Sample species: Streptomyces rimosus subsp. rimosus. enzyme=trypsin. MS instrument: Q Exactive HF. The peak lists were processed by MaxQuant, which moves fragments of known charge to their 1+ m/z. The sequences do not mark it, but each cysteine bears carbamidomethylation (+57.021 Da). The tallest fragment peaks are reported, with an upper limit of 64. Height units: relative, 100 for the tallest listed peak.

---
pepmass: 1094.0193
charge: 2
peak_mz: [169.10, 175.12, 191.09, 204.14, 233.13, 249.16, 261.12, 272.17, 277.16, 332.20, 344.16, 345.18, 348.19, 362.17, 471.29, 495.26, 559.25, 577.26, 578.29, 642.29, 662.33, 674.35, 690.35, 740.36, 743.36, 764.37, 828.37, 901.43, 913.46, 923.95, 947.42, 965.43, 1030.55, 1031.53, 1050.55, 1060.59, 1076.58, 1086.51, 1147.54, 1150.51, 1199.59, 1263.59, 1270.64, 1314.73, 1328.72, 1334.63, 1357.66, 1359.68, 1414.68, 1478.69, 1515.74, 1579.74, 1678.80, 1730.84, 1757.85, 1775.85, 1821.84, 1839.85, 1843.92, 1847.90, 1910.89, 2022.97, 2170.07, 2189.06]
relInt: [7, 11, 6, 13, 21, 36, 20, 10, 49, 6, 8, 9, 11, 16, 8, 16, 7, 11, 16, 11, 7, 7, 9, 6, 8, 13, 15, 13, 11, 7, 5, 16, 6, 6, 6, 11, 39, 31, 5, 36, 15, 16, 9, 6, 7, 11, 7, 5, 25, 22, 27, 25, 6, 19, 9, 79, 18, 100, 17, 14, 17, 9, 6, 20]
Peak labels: 204.14 y2+ | 332.20 y3+ | 495.26 y4+ | 642.29 y5+ | 828.37 y6+ | 965.43 y7+ | 1150.51 y9+ | 1263.59 y10+ | 1334.63 y11+ | 1478.69 y13+ | 1579.74 y14+ | 1839.85 y16+ | 1910.89 y17+ | 277.16 b2+ | 348.19 b3+ | 1359.68 b13+ | 578.29 y5-CH4SO+ | 901.43 y7-CH4SO+ | 1086.51 y9-CH4SO+ | 1199.59 y10-CH4SO+ | 1270.64 y11-CH4SO+ | 1357.66 y12-CH4SO+ | 1515.74 y14-CH4SO+ | 1678.80 y15-CH4SO+ | 1775.85 y16-CH4SO+ | 1821.84 y16-H2O+ | 764.37 b14-H2O++ | 249.16 a2+ | 169.10 internal-AP | 233.13 internal-PY-CO | 261.12 internal-PY | 344.16 internal-PYT-H2O | 362.17 internal-PYT | 577.26 internal-PYTGSA
Candidate: YLAPYTGSAIGQHWM(+15.99)YQGK, 0.99
Precursor error: -0.7 ppm
Intensity explained: 69%
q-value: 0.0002